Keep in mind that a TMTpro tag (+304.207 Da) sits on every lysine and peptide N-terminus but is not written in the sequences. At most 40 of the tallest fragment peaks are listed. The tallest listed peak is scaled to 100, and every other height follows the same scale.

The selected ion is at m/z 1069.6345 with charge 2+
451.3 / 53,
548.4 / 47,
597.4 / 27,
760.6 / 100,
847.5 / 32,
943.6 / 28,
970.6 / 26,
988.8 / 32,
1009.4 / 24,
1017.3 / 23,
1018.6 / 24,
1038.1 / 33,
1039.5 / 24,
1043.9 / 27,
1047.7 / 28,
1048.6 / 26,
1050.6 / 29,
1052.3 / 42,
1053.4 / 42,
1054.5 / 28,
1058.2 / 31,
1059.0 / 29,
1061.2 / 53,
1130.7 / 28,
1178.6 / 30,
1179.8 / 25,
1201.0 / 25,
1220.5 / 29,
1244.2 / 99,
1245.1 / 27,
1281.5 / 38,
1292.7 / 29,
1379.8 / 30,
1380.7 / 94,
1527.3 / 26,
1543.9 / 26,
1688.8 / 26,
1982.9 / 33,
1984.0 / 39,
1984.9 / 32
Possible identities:
1. AELAASLGLTQTQVK, probability 0.90
PTMs: only the fixed ones
Formula: C82[13C]14H166N20[15N]4O29
Theoretical neutral mass: 2137.2604 Da
Mass error: -2.8 ppm
Explained intensity: 19%
Bond coverage: 5 of 14
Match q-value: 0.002
Observed mass: 2137.254 Da
Order not shown by the fragments: A1-A5, G8-L9, T10-V14
Fragment annotation:
  451.3 y1
  760.6 b5
  847.5 b6
  1130.7 b9
  1178.6 y8
  1179.8 y8 isotope

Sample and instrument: The sample was obtained from Homo sapiens. The sample: strain: HEK293T; material: cultured cells; extract: AHA-labelled newly synthesized proteins, streptavidin enrichment. Digested with trypsin. Precursors were fragmented using CID; instrument: Orbitrap Fusion Lumos. Fragments were measured at unit resolution, so match them within 0.5 m/z.